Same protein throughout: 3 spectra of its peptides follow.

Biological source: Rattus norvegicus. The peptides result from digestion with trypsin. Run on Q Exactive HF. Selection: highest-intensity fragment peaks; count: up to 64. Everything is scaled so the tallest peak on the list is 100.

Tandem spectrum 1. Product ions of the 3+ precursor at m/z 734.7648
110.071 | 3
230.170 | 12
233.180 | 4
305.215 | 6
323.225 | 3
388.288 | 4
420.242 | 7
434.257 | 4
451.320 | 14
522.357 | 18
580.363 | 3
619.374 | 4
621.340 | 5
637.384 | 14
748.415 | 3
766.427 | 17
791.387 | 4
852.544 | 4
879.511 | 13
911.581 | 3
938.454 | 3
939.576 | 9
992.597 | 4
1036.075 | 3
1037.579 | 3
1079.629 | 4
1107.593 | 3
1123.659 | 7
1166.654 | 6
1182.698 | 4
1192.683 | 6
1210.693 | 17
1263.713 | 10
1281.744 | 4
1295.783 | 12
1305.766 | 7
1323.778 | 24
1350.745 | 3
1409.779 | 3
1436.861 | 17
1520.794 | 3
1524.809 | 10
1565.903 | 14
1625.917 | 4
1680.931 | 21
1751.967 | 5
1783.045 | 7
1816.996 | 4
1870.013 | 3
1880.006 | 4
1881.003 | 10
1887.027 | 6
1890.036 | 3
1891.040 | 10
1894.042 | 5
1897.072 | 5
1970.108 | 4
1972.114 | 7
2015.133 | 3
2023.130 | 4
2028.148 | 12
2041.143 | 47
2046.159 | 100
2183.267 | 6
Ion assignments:
305.215	cleaved tag
420.242	b1
451.320	y1
522.357	y2
619.374	y3-H2O
637.384	y3
748.415	y4-H2O
766.427	y4
852.544	b2
879.511	y5
911.581	a3
939.576	b3
992.597	y6
1079.629	y7
1123.659	b5
1166.654	y8
1182.698	a6
1192.683	b6-H2O
1210.693	b6
1263.713	y9
1295.783	a7
1305.766	b7-H2O
1323.778	b7
1350.745	y10
1436.861	b8
1565.903	b9
1680.931	b10
1751.967	b11
1783.045	y11
Candidate: [+304.2071]-DK[+304.2071]SPSSLLEDAK[+304.2071]
Confidence in the match: 0.99

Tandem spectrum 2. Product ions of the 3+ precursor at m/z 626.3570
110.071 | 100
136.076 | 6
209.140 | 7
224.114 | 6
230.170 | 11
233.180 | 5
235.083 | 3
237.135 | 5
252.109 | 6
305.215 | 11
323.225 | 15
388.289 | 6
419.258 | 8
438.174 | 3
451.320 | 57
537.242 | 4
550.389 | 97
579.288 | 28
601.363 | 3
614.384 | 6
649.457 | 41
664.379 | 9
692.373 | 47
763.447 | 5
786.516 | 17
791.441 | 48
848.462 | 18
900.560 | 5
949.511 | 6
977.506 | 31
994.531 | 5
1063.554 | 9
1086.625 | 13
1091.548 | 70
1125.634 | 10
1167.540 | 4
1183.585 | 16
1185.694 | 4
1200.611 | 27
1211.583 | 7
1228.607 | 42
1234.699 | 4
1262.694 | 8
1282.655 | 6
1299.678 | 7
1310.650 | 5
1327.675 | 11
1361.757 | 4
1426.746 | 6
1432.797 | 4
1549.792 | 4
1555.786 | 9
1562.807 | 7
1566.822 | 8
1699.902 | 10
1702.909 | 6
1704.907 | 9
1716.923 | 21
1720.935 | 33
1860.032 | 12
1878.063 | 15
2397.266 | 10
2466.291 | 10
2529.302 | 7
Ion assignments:
110.071	H immonium
209.140	int(HV-CO)
224.114	int(NH-CO)
237.135	int(HV)
252.109	int(NH)
305.215	cleaved tag
419.258	b1
438.174	int(GENH)
451.320	y1
550.389	y2
579.288	b2
649.457	y3
664.379	a3
692.373	b3
763.447	a4
786.516	y4
791.441	b4
848.462	b5
900.560	y5
949.511	a6
977.506	b6
1063.554	a7
1086.625	y7
1091.548	b7
1185.694	y8
1200.611	a8
1211.583	b8-NH3
1228.607	b8
1299.678	a9
1310.650	b9-NH3
1327.675	b9
1426.746	b10
Candidate: [+304.2071]-NC[+57.0215]LVGENHVVK[+304.2071]
Confidence in the match: 0.99

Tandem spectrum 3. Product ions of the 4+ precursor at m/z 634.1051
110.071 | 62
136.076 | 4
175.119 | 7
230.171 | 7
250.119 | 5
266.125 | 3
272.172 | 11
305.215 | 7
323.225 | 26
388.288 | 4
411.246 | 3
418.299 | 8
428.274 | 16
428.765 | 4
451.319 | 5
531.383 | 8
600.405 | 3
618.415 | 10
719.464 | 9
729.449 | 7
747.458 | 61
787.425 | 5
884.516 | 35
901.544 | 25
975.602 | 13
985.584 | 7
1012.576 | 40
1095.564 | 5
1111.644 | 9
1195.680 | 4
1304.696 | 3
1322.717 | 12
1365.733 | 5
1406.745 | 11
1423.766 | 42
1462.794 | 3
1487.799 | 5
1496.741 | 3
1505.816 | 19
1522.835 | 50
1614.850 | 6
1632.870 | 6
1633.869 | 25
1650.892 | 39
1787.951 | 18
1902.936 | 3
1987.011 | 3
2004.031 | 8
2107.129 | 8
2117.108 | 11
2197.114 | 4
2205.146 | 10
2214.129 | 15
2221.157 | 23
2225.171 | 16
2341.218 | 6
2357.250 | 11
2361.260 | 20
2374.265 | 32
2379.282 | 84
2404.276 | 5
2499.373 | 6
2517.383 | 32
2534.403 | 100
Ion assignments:
110.071	H immonium
175.119	y1
272.172	y2
305.215	cleaved tag
411.246	y3-NH3
418.299	b1
428.274	y3
531.383	b2
600.405	b3-H2O
618.415	b3
719.464	a4
729.449	b4-H2O
747.458	b4
884.516	b5
975.602	y5
1012.576	b6
1111.644	b7
1304.696	y9-NH3
1632.870	y12-NH3
Candidate: [+304.2071]-LLSEHQVTSSGDK[+304.2071]DRPR
Confidence in the match: 0.99

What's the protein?
Tyrosine-protein kinase (Abl2, F1M0N1).

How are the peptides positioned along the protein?
NCLVGENHVVK (412-422), DKSPSSLLEDAK (627-638), LLSEHQVTSSGDKDRPR (940-956).

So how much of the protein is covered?
40 out of 1208 residues (3%).